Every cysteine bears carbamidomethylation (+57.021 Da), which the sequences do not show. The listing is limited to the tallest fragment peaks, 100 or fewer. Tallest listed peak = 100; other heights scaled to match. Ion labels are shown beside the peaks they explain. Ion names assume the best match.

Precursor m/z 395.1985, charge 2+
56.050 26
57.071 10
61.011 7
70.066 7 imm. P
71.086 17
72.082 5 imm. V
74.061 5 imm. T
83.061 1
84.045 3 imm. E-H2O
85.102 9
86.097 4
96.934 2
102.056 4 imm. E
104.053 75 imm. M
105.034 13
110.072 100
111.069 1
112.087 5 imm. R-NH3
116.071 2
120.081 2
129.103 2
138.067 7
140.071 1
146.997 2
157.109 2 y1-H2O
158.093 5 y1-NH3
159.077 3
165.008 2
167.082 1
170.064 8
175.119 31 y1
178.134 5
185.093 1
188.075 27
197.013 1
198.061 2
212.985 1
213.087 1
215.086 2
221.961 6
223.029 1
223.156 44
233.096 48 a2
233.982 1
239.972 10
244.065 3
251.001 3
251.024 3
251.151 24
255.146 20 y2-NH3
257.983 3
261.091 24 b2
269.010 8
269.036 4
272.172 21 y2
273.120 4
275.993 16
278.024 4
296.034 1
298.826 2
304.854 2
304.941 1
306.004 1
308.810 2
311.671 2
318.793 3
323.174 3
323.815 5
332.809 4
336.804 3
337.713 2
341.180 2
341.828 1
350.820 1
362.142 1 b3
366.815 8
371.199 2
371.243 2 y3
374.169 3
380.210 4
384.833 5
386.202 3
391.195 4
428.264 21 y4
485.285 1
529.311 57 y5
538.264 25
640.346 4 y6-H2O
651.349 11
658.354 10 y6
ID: METGVPR
Estimated probability: 99%
Chemical formula: C32H56N10O11S
Precursor error: -3.3 ppm
Matched intensity: 41%
Cleavages seen: 6 of 6
Measured neutral mass: 788.382 Da

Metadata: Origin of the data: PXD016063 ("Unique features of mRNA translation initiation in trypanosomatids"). Species listed for the study: Leishmania tarentolae and Trypanosoma cruzi strain CL Brener. Peptides were produced with trypsin as the protease. Data acquired on Q Exactive.